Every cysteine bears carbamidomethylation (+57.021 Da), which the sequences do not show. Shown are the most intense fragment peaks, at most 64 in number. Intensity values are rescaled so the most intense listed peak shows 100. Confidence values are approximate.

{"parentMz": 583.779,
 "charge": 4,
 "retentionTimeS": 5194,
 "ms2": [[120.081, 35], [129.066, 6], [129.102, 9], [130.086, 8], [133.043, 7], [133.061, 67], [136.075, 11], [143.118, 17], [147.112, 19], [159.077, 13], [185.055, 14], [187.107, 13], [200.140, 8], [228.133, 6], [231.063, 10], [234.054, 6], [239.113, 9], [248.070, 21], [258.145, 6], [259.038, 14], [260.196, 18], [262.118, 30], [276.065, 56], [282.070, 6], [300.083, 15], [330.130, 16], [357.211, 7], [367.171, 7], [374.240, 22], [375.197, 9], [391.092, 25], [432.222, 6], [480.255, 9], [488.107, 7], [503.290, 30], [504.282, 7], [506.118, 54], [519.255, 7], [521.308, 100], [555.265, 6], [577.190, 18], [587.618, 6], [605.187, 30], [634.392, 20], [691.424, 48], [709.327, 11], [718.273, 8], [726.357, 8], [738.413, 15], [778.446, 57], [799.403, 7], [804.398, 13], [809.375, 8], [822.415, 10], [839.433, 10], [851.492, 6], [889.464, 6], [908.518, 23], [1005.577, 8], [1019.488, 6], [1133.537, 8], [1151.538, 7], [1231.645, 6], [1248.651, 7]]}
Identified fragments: {"y1": 147.112, "y2": 260.196, "y3": 374.240, "y4": 521.308, "y5": 634.392, "y7": 778.446, "y9^2": 504.282, "y12": 1248.651, "b2": 276.065, "b3": 391.092, "b4": 506.118, "b5": 605.187, "b6": 718.273, "y1-H2O": 129.102, "y1-NH3": 130.086, "y3-NH3": 357.211, "y15-NH3^2": 799.403, "b4-H2O": 488.107, "a2": 248.070, "a5": 577.190, "internal GT": 159.077, "internal NI-CO": 200.140, "internal NI": 228.133, "internal DD": 231.063, "internal TH": 239.113, "internal SGI": 258.145, "internal FN": 262.118, "internal DDV": 330.130, "internal QTH": 367.171, "internal GIFN": 432.222, "internal LQTH": 480.255, "imm(F)": 120.081, "imm(C(cam))": 133.043}
Putative peptide: DCDDVLQTHPSGTQSGIFNIK
Confidence in the match: firm
Chemical formula: C98H154N28O36S | Calculated monoisotopic mass: 2331.0801 Da | Share of listed intensity explained: 61% | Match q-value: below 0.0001 | Protein match: Fibrinogen alpha chain (FGA, P02671) | Protein's organism: Homo sapiens | Precursor neutral mass: 2331.087 Da | Residues whose order the peaks leave open: D1-C2, Q7-H9, P10-G12, T13-Q14, S15-G16

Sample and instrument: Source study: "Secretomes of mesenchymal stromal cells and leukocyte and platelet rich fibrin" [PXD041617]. The biological source of the sample is Homo sapiens. Sample conditions: material: L-PRF conditioned medium; extract: conditioned medium, 3 kDa ultrafiltration. The protein sample was treated with trypsin for digestion. Instrument and fragmentation method: LTQ Orbitrap Elite, HCD.